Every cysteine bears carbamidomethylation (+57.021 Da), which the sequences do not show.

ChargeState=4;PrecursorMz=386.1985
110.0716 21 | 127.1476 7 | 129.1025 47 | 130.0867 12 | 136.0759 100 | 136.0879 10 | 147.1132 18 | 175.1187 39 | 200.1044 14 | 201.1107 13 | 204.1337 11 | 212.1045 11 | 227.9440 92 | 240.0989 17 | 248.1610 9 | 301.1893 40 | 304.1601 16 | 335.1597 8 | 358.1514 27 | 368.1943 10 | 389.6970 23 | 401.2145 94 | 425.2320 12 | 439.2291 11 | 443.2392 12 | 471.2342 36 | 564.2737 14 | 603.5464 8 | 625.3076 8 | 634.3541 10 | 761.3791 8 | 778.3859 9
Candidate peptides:
- AQKPHTDVTYPER - 99%
Molecular formula: C67H104N20O22; Theoretical neutral mass: 1540.7634 Da; Precursor mass error: +1.0 ppm; Share of listed intensity explained: 46%; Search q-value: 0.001; Observed mass: 1540.765 Da
What each peak is:
- 136.0759: imm Y
- 401.2145: y3
- 175.1187: y1
- 389.6970: b7++
- 110.0716: imm H
- 304.1601: y2
- 200.1044: b2
- 564.2737: y4
- 201.1107: y3++
- 439.2291: b8++
- 778.3859: b7
Further peaks fit a co-eluting peptide: HGYIPGK (2+), giving y1 147.1132, y2 204.1337, y3 301.1893, b3 358.1514, b4 471.2342, b6 625.3076, y6 634.3541

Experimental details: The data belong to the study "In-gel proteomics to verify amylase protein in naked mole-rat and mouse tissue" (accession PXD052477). Organisms in this study: Mus musculus and Heterocephalus glaber. Recorded for this sample: extract: in-gel tryptic digest. The protein sample was treated with trypsin for digestion. Setup: Orbitrap Exploris 480, HCD.